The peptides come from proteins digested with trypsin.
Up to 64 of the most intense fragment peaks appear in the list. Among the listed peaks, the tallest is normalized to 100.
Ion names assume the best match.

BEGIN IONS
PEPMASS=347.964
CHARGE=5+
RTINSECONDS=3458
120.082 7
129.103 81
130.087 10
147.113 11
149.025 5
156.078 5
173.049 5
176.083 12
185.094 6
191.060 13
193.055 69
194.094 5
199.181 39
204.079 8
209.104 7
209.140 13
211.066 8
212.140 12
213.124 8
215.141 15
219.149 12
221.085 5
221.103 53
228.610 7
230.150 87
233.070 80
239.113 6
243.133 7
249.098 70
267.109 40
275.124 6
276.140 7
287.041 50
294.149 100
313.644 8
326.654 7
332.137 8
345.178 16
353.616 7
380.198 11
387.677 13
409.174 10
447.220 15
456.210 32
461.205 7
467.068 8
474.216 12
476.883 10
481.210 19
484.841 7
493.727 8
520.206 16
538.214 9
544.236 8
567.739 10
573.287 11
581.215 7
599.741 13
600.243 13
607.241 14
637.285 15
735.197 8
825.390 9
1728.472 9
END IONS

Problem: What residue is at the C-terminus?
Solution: Lysine (K).

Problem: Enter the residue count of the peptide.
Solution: Residue count: 14.

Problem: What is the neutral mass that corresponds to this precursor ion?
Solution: 1734.784 Da, found by subtracting 1.00728 from the m/z and multiplying the difference by 5.

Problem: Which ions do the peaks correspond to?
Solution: 147.113 is y1, 294.149 is y2, 409.174 is y3, 538.214 is y4, 637.285 is y5, 387.677 is y6++, 456.210 is y7++, 825.390 is b7, 129.103 is y1-H2O, 130.087 is y1-NH3, 230.150 is y2-CH4SO, 276.140 is y2-H2O, 345.178 is y3-CH4SO, 474.216 is y4-CH4SO, 520.206 is y4-H2O, 573.287 is y5-CH4SO, 199.181 is a2

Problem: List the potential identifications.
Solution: IIEHM[+15.9949]NAHHVEDM[+15.9949]K (99%)

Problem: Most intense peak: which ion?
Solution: Identity of m/z 294.149: y2 - the last 2 residues (MK), charge 1+.

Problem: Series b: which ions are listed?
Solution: b7.

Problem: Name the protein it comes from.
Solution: Heme oxygenase HugZ (hugZ, O25087, Helicobacter pylori), residues 5 to 18.